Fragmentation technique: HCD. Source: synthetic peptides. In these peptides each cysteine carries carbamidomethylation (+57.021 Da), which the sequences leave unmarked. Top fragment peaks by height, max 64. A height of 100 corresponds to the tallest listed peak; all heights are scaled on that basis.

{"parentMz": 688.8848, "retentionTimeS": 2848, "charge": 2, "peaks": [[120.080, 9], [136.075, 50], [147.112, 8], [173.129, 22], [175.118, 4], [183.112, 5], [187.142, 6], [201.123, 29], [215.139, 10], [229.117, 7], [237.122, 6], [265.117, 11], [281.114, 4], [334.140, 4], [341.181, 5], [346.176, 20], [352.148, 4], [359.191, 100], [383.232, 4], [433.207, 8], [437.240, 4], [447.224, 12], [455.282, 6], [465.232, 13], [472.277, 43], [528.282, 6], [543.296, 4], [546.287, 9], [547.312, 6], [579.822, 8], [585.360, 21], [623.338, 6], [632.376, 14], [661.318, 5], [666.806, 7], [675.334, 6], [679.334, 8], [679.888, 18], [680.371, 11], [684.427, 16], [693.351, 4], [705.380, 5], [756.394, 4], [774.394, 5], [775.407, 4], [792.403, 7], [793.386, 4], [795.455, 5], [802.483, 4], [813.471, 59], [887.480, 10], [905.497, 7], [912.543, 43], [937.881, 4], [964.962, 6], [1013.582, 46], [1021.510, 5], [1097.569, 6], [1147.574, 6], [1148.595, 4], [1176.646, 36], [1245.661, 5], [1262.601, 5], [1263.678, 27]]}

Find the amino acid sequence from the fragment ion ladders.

A neutral mass of 1375.755 Da follows from the precursor at m/z 688.8848 with charge 2+.

y-ion ladder, read starting at the C-terminus, from H2O plus a proton (19.018):
y1 147.112: +128.094 = K
y3 359.191: +212.079 = a gap that may be D + P (this step gives no order)
y4 472.277: +113.086 = L/I
y5 585.360: +113.083 = L/I
y6 684.427: +99.067 = V
y7 813.471: +129.044 = E
y8 912.543: +99.072 = V
y9 1013.582: +101.039 = T
y10 1176.646: +163.064 = Y
y11 1263.678: +87.032 = S
Delta (MH+ - last y): 113.08 = L/I

b series | from N-terminus | start H+ (1.007):
b2 201.123: +200.116 = a gap that may be L/I + S, or T + V (this step gives no order)
b4 465.232: +264.109 = a gap that may be T + Y (this step gives no order)
b6 693.351: +228.119 = a gap that may be D + L/I, or E + V (this step gives no order)
b7 792.403: +99.052 = V
b8 905.497: +113.094 = L/I

Result: LSYTVEVLL<212.079>K, incomplete where a mass is shown. L = Leu or Ile.

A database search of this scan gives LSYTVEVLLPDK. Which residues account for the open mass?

PD weighs 212.080, for the gap of 212.079.
Peptide mass: 1375.760 Da (calculated).

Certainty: 99%
Fragment ions: 136.075 (Imm-Y) | 147.112 (y1) | 173.129 (a2) | 183.112 (b2-H2O) | 201.123 (b2) | 229.117 (internal-VE) | 237.122 (internal-YT-CO) | 265.117 (internal-YT) | 334.140 (internal-SYT-H2O) | 341.181 (y3-H2O) | 346.176 (b3-H2O) | 352.148 (internal-SYT) | 359.191 (y3) | 437.240 (a4) | 447.224 (b4-H2O) | 455.282 (internal-EVLL) | 465.232 (b4) | 472.277 (y4) | 546.287 (b5-H2O) | 579.822 (y10-H2O(2+)) | 585.360 (y5) | 623.338 (y11-H2O(2+)) | 675.334 (b6-H2O) | 679.888 (p-H2O(2+)) | 680.371 (p-NH3(2+)) | 684.427 (y6) | 693.351 (b6) | 774.394 (b7-H2O) | 792.403 (b7) | 795.455 (y7-H2O) | 813.471 (y7) | 887.480 (b8-H2O) | 905.497 (b8) | 912.543 (y8) | 1013.582 (y9) | 1176.646 (y10) | 1245.661 (y11-H2O) | 1263.678 (y11)